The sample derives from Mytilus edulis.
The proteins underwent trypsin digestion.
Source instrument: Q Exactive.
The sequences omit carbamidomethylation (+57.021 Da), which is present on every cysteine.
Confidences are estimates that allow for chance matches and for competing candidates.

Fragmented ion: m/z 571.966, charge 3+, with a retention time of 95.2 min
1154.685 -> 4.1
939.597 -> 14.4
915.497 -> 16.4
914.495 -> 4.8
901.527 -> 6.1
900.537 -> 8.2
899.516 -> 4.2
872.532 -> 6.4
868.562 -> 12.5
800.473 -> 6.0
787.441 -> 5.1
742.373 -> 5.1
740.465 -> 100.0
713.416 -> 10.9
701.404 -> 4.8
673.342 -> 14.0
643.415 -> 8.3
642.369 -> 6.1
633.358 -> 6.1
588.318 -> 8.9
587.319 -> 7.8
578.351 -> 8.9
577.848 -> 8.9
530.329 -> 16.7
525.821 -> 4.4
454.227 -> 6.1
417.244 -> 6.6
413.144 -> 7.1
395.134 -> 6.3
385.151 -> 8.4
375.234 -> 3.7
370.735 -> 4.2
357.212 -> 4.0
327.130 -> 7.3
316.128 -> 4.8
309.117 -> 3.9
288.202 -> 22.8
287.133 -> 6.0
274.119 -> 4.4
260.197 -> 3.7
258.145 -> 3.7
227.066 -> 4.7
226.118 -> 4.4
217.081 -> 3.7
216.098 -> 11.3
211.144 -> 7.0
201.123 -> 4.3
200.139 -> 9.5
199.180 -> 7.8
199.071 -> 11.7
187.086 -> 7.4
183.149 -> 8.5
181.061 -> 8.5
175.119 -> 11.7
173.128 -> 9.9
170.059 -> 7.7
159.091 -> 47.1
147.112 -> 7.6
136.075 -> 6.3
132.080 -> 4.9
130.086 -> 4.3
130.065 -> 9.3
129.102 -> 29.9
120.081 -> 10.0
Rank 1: EDWESQAKPIIELR (confidence 0.99)
Mods: none
Elemental formula: C76H120N20O25
Theoretical neutral mass: 1712.8733 Da
Intensity explained: 54%
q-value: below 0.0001
Organism: Mytilus edulis
Peak identities: 159.091 -> immonium W; 175.119 -> y(1); 183.149 -> int PI-CO; 200.139 -> int AK; 211.144 -> int PI; 216.098 -> int SQ; 217.081 -> a(2); 227.066 -> b(2)-H2O; 287.133 -> int SQA; 288.202 -> y(2); 316.128 -> int WE; 370.735 -> y(6)²⁺; 413.144 -> b(3)-H2O; 417.244 -> y(3); 525.821 -> y(9)-NH3²⁺; 530.329 -> y(4); 577.848 -> y(10)²⁺; 578.351 -> y(10)²⁺ M+1; 633.358 -> y(11)-H2O²⁺; 642.369 -> y(11)²⁺; 643.415 -> y(5); 740.465 -> y(6); 868.562 -> y(7); 939.597 -> y(8); 1154.685 -> y(10)